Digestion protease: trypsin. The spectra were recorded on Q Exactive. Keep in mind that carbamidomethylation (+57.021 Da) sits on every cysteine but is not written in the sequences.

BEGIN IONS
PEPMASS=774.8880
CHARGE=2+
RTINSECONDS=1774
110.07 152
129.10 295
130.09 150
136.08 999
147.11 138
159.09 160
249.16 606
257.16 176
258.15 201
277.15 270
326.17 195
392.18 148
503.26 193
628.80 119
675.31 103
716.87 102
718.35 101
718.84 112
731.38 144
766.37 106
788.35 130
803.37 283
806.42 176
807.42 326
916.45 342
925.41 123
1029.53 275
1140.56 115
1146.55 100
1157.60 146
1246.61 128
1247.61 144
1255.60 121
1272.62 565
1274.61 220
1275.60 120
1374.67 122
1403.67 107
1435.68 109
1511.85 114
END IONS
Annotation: nothing assigned
Candidate sequences: unknown